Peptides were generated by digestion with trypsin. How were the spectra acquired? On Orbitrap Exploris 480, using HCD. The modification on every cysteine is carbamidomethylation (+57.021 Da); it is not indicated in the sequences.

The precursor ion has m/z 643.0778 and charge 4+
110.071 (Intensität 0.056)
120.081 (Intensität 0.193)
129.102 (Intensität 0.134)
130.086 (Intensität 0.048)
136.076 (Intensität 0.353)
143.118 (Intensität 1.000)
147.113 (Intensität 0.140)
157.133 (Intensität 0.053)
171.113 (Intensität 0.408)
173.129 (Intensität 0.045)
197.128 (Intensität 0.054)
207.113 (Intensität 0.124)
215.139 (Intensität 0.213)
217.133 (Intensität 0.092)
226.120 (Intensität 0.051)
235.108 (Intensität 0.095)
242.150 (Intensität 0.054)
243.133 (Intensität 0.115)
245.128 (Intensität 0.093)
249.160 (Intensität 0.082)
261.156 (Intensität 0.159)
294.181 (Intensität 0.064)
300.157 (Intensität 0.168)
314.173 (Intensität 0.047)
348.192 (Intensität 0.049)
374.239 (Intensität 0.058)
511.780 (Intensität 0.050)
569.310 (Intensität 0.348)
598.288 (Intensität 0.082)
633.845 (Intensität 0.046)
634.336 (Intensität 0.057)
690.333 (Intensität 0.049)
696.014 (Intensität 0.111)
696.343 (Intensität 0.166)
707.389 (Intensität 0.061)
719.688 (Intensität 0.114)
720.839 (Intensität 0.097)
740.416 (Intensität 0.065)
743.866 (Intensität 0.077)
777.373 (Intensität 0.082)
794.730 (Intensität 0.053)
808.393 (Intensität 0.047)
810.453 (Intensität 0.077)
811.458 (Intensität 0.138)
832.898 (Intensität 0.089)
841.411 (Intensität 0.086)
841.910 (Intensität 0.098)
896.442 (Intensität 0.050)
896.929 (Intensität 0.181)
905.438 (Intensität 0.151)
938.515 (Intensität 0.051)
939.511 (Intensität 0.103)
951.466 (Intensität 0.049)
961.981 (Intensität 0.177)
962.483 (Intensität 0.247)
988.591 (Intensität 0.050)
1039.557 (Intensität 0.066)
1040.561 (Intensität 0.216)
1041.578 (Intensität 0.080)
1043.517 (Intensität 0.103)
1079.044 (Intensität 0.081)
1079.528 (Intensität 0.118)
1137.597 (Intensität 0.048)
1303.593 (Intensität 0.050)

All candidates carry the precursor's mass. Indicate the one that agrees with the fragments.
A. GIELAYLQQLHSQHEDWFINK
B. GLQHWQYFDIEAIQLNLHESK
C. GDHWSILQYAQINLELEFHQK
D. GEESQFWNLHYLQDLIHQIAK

A, sequence GIELAYLQQLHSQHEDWFINK. A count of matched b and y ions gives 19 for A, 4 for B, 3 for C and 3 for D.

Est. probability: 0.99
Peak annotations: a2 = 143.118 | b2 = 171.113 | immonium Y = 136.076 | y15^2 M+1 = 962.483 | internal IE-CO = 215.139 | immonium F = 120.081 | y14-NH3^2 = 896.929 | y15^2 = 961.981 | b3 = 300.157 | y16^3 M+1 = 696.343 | y2 = 261.156 | y14^2 = 905.438 | y1 = 147.113 | y1-H2O = 129.102 | internal AY-CO = 207.113 | internal IE = 243.133 | y17^3 = 719.688 | y16^3 = 696.014 | y16^2 = 1043.517 | y13^2 M+1 = 841.910 | y11^2 = 720.839 | internal AY = 235.108 | y13-NH3^2 = 832.898 | y13^2 = 841.411 | y12^2 = 777.373 | y17^2 = 1079.044 | y5 = 707.389 | y3 = 374.239 | immonium H = 110.071 | internal LQ = 242.150 | y14-H2O^2 = 896.442 | y10 = 1303.593 | internal LAY = 348.192 | y7 = 951.466 | y1-NH3 = 130.086 | internal ELA = 314.173 | b20^3 = 808.393 | b11^2 = 633.845